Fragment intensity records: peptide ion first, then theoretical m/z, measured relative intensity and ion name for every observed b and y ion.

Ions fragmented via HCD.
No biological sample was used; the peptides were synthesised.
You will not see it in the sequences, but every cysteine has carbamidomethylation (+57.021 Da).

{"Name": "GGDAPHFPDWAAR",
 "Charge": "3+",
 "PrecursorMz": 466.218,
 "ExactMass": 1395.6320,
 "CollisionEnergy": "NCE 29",
 "mz_array": [115.05, 175.12, 230.08, 246.16, 301.11, 317.19, 358.18, 500.24, 503.27, 548.77, 584.29, 618.30, 641.80, 670.31, 682.29, 715.35, 862.42, 999.48],
 "intensity_array": [356, 234, 547, 143, 76, 315, 113, 487, 409, 999, 286, 165, 503, 70, 64, 752, 389, 68],
 "label": ["b(2)", "y(1)", "b(3)", "y(2)", "b(4)", "y(3)", "y(6)^2+", "y(8)^2+", "y(4)", "y(9)^2+", "y(10)^2+", "y(5)", "y(11)^2+", "y(12)^2+", "b(7)", "y(6)", "y(7)", "y(8)"]}

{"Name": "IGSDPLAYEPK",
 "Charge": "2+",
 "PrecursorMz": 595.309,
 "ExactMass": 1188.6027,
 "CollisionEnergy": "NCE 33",
 "mz_array": [147.11, 171.11, 244.17, 258.14, 373.17, 409.23, 466.74, 470.22, 536.27, 583.31, 607.31, 654.35, 720.39, 817.45, 932.47, 946.45, 1019.50, 1076.53],
 "intensity_array": [39, 451, 450, 114, 283, 371, 20, 33, 162, 15, 258, 20, 121, 999, 126, 16, 224, 655],
 "label": ["y(1)", "b(2)", "y(2)", "b(3)", "b(4)", "y(7)^2+", "y(8)^2+", "b(5)", "y(4)", "b(6)", "y(5)", "b(7)", "y(6)", "y(7)", "y(8)", "b(9)", "y(9)", "y(10)"]}

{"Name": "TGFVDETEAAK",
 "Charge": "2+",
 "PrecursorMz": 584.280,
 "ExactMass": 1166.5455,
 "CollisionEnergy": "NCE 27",
 "mz_array": [147.11, 159.08, 218.15, 289.19, 306.14, 405.21, 418.23, 431.71, 505.25, 519.28, 520.24, 533.76, 648.32, 750.33, 763.35, 862.42, 879.37, 950.41, 1009.48, 1021.45, 1066.51],
 "intensity_array": [39, 154, 38, 55, 566, 82, 34, 28, 149, 83, 27, 13, 138, 5, 999, 750, 4, 4, 165, 4, 94],
 "label": ["y(1)", "b(2)", "y(2)", "y(3)", "b(3)", "b(4)", "y(4)", "y(8)^2+", "y(9)^2+", "y(5)", "b(5)", "y(10)^2+", "y(6)", "b(7)", "y(7)", "y(8)", "b(8)", "b(9)", "y(9)", "b(10)", "y(10)"]}

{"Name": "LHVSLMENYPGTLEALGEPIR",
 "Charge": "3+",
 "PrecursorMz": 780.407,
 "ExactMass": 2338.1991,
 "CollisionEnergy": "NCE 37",
 "mz_array": [175.12, 251.15, 350.22, 385.26, 437.25, 514.30, 544.27, 550.33, 571.32, 626.85, 681.38, 684.40, 755.44, 810.42, 884.48, 924.46, 997.57, 1087.52, 1098.62, 1155.64, 1252.69, 1342.65],
 "intensity_array": [281, 441, 383, 633, 161, 126, 40, 194, 999, 75, 246, 473, 686, 266, 631, 359, 257, 379, 114, 261, 590, 27],
 "label": ["y(1)", "b(2)", "b(3)", "y(3)", "b(4)", "y(4)", "b(9)^2+", "b(5)", "y(5)", "y(12)^2+", "b(6)", "y(6)", "y(7)", "b(7)", "y(8)", "b(8)", "y(9)", "b(9)", "y(10)", "y(11)", "y(12)", "b(12)"]}

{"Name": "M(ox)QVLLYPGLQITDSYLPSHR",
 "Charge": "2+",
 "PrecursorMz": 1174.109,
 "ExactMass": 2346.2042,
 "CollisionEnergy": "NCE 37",
 "mz_array": [175.12, 276.10, 312.18, 375.17, 488.25, 496.26, 609.35, 764.40, 859.44, 974.47, 1075.52, 1316.66, 1429.74, 1486.76, 1583.82, 1746.88, 1859.96],
 "intensity_array": [244, 699, 70, 999, 415, 436, 83, 61, 624, 74, 130, 105, 62, 63, 965, 163, 124],
 "label": ["y(1)", "b(2)", "y(2)", "b(3)", "b(4)", "y(4)", "y(5)", "b(6)", "y(7)", "y(8)", "y(9)", "y(11)", "y(12)", "y(13)", "y(14)", "y(15)", "y(16)"]}

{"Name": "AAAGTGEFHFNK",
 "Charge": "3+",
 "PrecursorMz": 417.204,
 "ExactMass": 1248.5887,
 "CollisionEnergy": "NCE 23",
 "mz_array": [131.08, 143.08, 147.11, 214.12, 261.16, 271.14, 346.68, 372.19, 408.22, 411.20, 439.71, 490.24, 518.75, 554.26, 589.78, 692.35, 821.39, 878.42, 979.46, 1036.48],
 "intensity_array": [10, 338, 35, 37, 40, 6, 15, 4, 62, 31, 96, 167, 470, 999, 173, 52, 18, 69, 17, 14],
 "label": ["y(2)^2+", "b(2)", "y(1)", "b(3)", "y(2)", "b(4)", "y(5)^2+", "b(5)", "y(3)", "y(6)^2+", "y(7)^2+", "y(8)^2+", "y(9)^2+", "y(10)^2+", "y(11)^2+", "y(5)", "y(6)", "y(7)", "y(8)", "y(9)"]}

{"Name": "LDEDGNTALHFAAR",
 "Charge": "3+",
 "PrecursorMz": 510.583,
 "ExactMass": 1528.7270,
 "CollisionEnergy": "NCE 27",
 "mz_array": [175.12, 229.12, 317.19, 443.75, 464.26, 529.28, 586.79, 601.32, 642.80, 651.32, 708.83, 714.40, 785.44, 886.49],
 "intensity_array": [92, 445, 122, 60, 163, 364, 390, 222, 308, 743, 999, 203, 125, 57],
 "label": ["y(1)", "b(2)", "y(3)", "y(8)^2+", "y(4)", "y(10)^2+", "y(11)^2+", "y(5)", "b(12)^2+", "y(12)^2+", "y(13)^2+", "y(6)", "y(7)", "y(8)"]}

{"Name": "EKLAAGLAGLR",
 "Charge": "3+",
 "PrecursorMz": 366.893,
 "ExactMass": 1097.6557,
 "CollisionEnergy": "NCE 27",
 "mz_array": [144.61, 173.12, 175.12, 208.63, 258.14, 265.18, 285.67, 288.20, 345.22, 371.23, 416.26, 442.27, 485.31, 513.30, 529.35, 570.32, 586.37, 657.40, 683.41, 728.44, 841.53],
 "intensity_array": [2, 2, 124, 63, 29, 13, 3, 63, 611, 14, 999, 17, 5, 8, 47, 123, 65, 11, 40, 4, 1],
 "label": ["y(2)^2+", "y(3)^2+", "y(1)", "y(4)^2+", "b(2)", "y(5)^2+", "b(6)^2+", "y(2)", "y(3)", "b(3)", "y(4)", "b(4)", "y(10)^2+", "b(5)", "y(5)", "b(6)", "y(6)", "y(7)", "b(7)", "y(8)", "y(9)"]}

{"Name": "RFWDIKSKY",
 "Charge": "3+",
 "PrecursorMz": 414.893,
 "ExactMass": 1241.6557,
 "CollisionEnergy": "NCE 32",
 "mz_array": [182.08, 199.11, 245.63, 263.16, 304.18, 310.18, 319.70, 397.21, 467.25, 490.26, 525.30, 531.30, 605.28, 638.39, 718.37, 846.46, 933.49],
 "intensity_array": [133, 12, 7, 26, 93, 99, 140, 188, 28, 85, 319, 23, 999, 18, 68, 64, 11],
 "label": ["y(1)", "y(3)^2+", "b(3)^2+", "y(4)^2+", "b(2)", "y(2)", "y(5)^2+", "y(3)", "b(7)^2+", "b(3)", "y(4)", "b(8)^2+", "b(4)", "y(5)", "b(5)", "b(6)", "b(7)"]}

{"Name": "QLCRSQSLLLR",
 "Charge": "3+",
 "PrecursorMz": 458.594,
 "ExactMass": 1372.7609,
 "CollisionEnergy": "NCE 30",
 "mz_array": [175.12, 242.15, 288.20, 401.29, 486.80, 514.37, 566.82, 601.40, 623.36, 645.31, 816.49],
 "intensity_array": [454, 44, 271, 626, 250, 301, 999, 474, 299, 193, 56],
 "label": ["y(1)", "b(2)", "y(2)", "y(3)", "y(8)^2+", "y(4)", "y(9)^2+", "y(5)", "y(10)^2+", "b(5)", "y(7)"]}